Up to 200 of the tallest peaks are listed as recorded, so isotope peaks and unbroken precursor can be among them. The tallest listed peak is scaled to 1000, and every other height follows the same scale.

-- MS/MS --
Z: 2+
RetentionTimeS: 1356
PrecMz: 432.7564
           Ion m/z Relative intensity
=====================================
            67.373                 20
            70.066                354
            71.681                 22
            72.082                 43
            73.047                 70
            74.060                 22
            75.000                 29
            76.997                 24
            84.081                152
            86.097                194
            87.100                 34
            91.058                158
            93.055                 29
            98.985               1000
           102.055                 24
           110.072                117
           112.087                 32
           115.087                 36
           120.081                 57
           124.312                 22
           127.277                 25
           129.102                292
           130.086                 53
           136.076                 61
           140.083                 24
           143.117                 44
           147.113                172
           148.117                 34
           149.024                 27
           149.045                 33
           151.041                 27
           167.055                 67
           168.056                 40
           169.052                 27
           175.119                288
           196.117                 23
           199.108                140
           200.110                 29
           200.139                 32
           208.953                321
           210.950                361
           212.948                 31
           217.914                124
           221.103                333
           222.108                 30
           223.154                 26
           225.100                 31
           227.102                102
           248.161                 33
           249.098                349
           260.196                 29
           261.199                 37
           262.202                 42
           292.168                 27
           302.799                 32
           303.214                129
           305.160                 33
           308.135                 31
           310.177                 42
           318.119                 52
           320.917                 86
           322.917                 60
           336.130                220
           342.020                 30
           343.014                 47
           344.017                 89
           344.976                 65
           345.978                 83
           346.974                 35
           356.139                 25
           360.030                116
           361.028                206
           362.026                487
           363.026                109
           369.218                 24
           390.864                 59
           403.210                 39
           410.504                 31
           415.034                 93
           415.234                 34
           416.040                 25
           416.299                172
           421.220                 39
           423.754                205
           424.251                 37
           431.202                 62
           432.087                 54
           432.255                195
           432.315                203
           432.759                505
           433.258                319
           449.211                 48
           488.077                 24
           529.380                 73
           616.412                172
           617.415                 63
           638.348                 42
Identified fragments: y1 +R 175.119; y2 +K 303.214; y3 +L 416.299; y4 +L 529.380; y5 +S 616.412; b2 +(-17.03)-QH 249.098; b3 +S 336.130; b4 +L 449.211; b3-H2O 318.119; a2 221.103; a3 308.135; a4 421.220; prec-H2O++ 423.754; prec++ 432.759; immonium K-NH3 84.081; immonium L/I 86.097; immonium H 110.072; immonium R-NH3 112.087; immonium L/I isotope 87.100; a2 isotope 222.108; prec++ isotope 433.258; y5 isotope 617.415
Rank 1: (-17.03)-QHSLLKR (firm, 99%)
Mass error: +0.6 ppm
Bond coverage: 5 of 6
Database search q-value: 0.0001
Source protein: Small ribosomal subunit protein uS19 (Rps15, P62843)

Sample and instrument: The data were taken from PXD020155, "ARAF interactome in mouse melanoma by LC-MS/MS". The sample derives from Mus musculus. Conditions of this sample: strain: NRAS-mutated mouse melanoma cells; material: cultured melanoma cells; medium: HAM F-12 with 10% fetal bovine serum; extract: anti-ARAF immunoprecipitation, on-bead tryptic digest. Digest: trypsin. Fragmentation: HCD; instrument: Q Exactive HF-X.